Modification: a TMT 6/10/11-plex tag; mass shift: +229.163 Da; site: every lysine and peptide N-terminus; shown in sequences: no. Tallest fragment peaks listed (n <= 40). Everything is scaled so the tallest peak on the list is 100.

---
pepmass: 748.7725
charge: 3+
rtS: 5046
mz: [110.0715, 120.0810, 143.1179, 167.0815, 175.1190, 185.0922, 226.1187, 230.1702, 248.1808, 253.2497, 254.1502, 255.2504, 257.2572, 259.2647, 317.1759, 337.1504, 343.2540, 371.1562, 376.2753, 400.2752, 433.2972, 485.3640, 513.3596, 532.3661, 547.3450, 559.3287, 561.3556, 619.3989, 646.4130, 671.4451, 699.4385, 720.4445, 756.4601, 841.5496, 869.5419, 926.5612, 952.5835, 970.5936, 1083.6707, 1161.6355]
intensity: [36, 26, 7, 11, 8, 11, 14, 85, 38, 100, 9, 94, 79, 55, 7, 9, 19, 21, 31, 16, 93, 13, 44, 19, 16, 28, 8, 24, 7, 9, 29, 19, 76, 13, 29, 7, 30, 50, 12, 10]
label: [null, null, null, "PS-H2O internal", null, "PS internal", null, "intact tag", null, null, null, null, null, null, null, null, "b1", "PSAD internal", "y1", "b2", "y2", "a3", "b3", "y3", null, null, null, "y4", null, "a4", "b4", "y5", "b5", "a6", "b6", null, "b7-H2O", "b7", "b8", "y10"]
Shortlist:
* IGLWGITLPSADATSVGK (confidence 99%)
Modifications: only the fixed ones; Elemental formula: C97[13C]8H172N22[15N]2O29; Explained intensity: 55%; Backbone bonds with an ion: 13 of 17; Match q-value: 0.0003; Neutral mass: 2243.296 Da

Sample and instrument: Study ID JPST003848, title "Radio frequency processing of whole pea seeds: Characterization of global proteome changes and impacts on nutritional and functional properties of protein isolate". This one is from Lathyrus oleraceus subsp. oleraceus. The sample: material: seed protein isolate. Protease used: trypsin. Spectrometer: Q Exactive.